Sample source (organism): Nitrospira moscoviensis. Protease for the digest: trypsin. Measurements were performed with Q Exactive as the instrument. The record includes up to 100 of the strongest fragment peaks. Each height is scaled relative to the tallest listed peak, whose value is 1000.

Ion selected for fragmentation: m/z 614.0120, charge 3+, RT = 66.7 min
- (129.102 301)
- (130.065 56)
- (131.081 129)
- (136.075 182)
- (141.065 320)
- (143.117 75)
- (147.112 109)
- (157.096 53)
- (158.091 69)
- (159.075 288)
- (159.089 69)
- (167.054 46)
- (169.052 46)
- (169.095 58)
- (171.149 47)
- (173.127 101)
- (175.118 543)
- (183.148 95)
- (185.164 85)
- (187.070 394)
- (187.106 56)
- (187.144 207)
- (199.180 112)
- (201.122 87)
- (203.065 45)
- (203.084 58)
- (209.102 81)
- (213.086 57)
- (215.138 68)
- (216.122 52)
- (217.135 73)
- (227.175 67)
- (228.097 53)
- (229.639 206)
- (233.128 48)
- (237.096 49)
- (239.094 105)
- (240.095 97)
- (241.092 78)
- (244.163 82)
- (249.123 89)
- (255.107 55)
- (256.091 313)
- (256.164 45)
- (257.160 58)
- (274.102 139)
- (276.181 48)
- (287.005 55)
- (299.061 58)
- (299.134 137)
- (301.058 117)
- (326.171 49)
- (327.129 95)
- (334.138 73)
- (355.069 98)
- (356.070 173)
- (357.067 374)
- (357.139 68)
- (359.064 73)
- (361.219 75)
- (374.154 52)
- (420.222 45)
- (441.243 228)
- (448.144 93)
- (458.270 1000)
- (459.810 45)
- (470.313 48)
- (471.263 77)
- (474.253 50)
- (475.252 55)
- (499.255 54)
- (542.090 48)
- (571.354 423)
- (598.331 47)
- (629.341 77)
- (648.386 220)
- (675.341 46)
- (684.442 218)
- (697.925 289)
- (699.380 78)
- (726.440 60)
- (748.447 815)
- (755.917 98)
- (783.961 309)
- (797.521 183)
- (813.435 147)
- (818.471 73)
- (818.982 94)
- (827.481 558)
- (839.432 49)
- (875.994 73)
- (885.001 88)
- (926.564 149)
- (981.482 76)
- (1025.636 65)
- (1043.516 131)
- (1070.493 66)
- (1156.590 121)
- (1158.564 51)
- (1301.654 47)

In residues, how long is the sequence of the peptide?
It has 17 residues.

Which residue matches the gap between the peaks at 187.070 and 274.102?
The observed gap, 87.032, agrees with the residue mass of serine (S), 87.032.

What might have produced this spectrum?
1) ADSATVNRVELILPSVR: 0.99

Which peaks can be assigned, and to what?
y(4) = 458.27, y(13)²⁺ = 748.45, y(15)²⁺ = 827.48, y(1) = 175.12, y(5) = 571.35, b(2) = 187.07, b(3)-H2O = 256.09, y(14)²⁺ = 783.96, y(12)²⁺ = 697.93, a(2) = 159.08, y(4)-NH3 = 441.24, y(11)²⁺ = 648.39, y(6) = 684.44, y(4)²⁺ = 229.64, y(7) = 797.52, y(8) = 926.56, b(3) = 274.10, b(10) = 1043.52, b(11) = 1156.59, int LI-CO = 199.18, int TV-CO = 173.13, b(4)-H2O = 327.13, y(16)²⁺ = 885.00, int TV = 201.12, int TVNR = 471.26, y(3) = 361.22, y(15)-H2O²⁺ = 818.47, y(16)-H2O²⁺ = 875.99, y(1)-NH3 = 158.09, int LI = 227.18, y(9) = 1025.64, int SV-H2O = 169.10, y(2)-NH3 = 257.16, int SV = 187.11, int DS = 203.07